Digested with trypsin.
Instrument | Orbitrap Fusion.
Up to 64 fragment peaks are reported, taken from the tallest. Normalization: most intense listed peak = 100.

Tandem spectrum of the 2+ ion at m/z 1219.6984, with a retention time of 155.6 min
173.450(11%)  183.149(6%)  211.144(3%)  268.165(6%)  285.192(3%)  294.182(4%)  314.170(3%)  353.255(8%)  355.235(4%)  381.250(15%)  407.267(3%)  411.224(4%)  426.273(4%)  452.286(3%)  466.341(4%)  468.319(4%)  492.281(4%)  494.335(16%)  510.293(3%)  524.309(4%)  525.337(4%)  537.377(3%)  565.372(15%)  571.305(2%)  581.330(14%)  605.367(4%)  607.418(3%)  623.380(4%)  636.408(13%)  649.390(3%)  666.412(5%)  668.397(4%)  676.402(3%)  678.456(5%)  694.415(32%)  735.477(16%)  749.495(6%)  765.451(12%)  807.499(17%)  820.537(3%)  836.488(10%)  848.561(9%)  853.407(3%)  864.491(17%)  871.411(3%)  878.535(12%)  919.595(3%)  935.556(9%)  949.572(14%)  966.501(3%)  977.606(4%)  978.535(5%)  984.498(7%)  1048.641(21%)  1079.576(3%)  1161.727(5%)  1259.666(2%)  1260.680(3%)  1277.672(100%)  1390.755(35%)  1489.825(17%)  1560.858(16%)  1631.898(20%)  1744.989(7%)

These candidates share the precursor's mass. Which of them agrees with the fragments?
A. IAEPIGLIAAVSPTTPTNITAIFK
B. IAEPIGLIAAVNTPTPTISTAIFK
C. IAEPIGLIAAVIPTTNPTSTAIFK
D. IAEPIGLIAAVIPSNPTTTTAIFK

IAEPIGLIAAVIPTTNPTSTAIFK, option C.

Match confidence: secure
Peak assignments: internal PI-CO = 183.149, internal PI = 211.144, internal PIG = 268.165, y2 = 294.182, b3 = 314.170, internal GLIA = 355.235, internal PIGL = 381.250, y3 = 407.267, b4 = 411.224, internal PIGLI = 494.335, b5 = 524.309, internal PIGLIA = 565.372, internal PTSTAI = 571.305, b6 = 581.330, b7-H2O = 676.402, b7 = 694.415, b8 = 807.499, y8 = 864.491, b9 = 878.535, b10 = 949.572, y9 = 978.535, b11 = 1048.641, y10 = 1079.576, b12 = 1161.727, y12-H2O = 1259.666, y12 = 1277.672, y13 = 1390.755, y14 = 1489.825, y15 = 1560.858, y16 = 1631.898, y17 = 1744.989